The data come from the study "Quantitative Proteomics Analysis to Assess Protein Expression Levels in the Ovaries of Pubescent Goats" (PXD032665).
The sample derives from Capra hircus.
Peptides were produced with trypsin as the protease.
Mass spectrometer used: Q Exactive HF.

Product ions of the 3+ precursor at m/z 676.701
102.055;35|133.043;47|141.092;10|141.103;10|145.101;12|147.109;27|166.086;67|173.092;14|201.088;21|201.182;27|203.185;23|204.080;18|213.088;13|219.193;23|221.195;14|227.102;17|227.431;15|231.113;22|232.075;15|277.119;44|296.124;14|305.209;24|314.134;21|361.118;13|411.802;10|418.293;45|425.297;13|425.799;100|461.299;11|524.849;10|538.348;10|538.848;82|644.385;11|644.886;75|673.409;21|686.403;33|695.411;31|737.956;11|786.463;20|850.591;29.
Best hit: (+304.21)-LK(+304.21)PEPDTLC(+57.02)AEF (99%)
Mods: an iTRAQ 8-plex tag on the N-terminus, an iTRAQ 8-plex tag on K2 and carbamidomethylation on C9
Calculated mass: 2027.0859 Da
Intensity explained: 72%
Precursor neutral mass: 2027.081 Da
Termini: one end was not made by the enzyme
Ion assignments:
y1+	166.086
b1+	418.293
b2+	850.591
b2++	425.799
b4++	538.848
b6++	644.886
b7++	695.411
y2-H2O+	277.119
b7-H2O++	686.403
internal-AE-CO	173.092
internal-AE	201.088
internal-C(+57.02)A-CO	204.080
internal-PD	213.088
internal-PE	227.102
internal-C(+57.02)A	232.075
internal-PDT-H2O	296.124
internal-PDT	314.134
internal-C(+57.02)AE	361.118
immonium E	102.055
immonium C(cam)	133.043
tag ion	305.209